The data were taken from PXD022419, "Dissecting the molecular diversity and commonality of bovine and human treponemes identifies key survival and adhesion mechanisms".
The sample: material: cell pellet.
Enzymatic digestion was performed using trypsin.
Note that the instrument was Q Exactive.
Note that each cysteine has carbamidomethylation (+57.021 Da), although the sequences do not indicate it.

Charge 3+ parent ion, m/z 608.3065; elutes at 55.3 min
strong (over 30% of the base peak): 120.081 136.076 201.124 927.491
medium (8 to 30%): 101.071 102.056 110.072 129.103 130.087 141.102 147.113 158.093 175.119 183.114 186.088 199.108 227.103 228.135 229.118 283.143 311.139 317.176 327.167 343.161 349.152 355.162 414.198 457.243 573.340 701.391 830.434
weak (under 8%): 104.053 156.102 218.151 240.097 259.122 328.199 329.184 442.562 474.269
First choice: DINAYFATPEQVQQAK
Reliability: 0.99
Also possible: -
Mods: none | Elemental formula: C81H123N21O27 | Calculated monoisotopic mass: 1821.8897 Da | Precursor error: +4.4 ppm | Share of listed intensity explained: 86% | Bond coverage: 10 of 15 | Source protein: Small ribosomal subunit protein uS9 (rpsI, A0A0B7GPX1) | Position in protein: 33-48 | Order taken from the database: D1-I2, Y5-T8
Fragment matches:
ion	m/z
a2	201.124
Imm-Y	136.076
Imm-F	120.081
y8	927.491
y1-H2O	129.103
int(PEQ)	355.162
y1	147.113
int(TP)	199.108
int(NAY)	349.152
int(PE)	227.103
y4-NH3	457.243
int(NA)	186.088
b4	414.198
b3	343.161
b2	229.118
y6	701.391
y1-NH3	130.087
int(IN)	228.135
Imm-Q	101.071
y7	830.434
int(NA-CO)	158.093
int(YF-CO)	283.143
int(YF)	311.139
y5	573.340
Imm-E	102.056
y4	474.269
y3-H2O	328.199
y2	218.151
y3-NH3	329.184